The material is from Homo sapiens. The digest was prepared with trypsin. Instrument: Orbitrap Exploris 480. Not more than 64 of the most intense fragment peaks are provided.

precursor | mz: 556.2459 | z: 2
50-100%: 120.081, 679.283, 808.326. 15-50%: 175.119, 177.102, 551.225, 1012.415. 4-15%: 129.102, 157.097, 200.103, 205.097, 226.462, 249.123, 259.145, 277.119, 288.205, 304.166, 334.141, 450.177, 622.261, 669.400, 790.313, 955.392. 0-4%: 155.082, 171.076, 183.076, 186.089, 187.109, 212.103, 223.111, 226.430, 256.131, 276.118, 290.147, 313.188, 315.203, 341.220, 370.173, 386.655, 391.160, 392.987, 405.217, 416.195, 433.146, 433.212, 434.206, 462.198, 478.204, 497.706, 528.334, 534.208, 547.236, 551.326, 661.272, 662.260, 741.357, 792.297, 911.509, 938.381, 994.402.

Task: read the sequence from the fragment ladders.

From precursor m/z 556.2459 and charge 2+, the neutral mass comes to 1110.477 Da.

The y series is read from the C-terminus and starts from water plus a proton (19.018):
y1 175.119: +156.101 = R
y2 290.147: +115.028 = D
y3 450.177: +160.030 = C(+57.02)
y4 551.225: +101.048 = T
y5 622.261: +71.036 = A
y6 679.283: +57.022 = G
y7 808.326: +129.043 = E
y8 955.392: +147.066 = F
y9 1012.415: +57.023 = G
The whole peptide (MH+) lies 99.07 above the last y ion, matching V

b ladder (N-terminus first), start = proton (1.007):
b(n) 157.097: +156.090 = a gap that could be R, or G + V
b(n) 304.166: +147.069 = F
b(n) 433.212: +129.046 = E

Peptide match VGFEGATC(+57.02)DR; calc. mass 1110.476 Da.

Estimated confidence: 99%
Assigned peaks:
y(1)	175.119
y(2)	290.147
y(3)	450.177
y(4)	551.225
y(5)	622.261
y(6)	679.283
y(7)	808.326
y(8)	955.392
y(8)^2	478.204
y(9)	1012.415
b(2)	157.097
b(3)	304.166
b(4)	433.212
y(3)-17	433.146
y(6)-18	661.272
y(6)-17	662.260
y(7)-18	790.313
y(9)-18	994.402
y(9)-18^2	497.706
a(2)	129.102
a(4)	405.217
parent-18^2	547.236
GF-28 internal	177.102
GF internal	205.097
FE-28 internal	249.123
FE internal	277.119
GFE internal	334.141
GFEG internal	391.160
imm(F)	120.081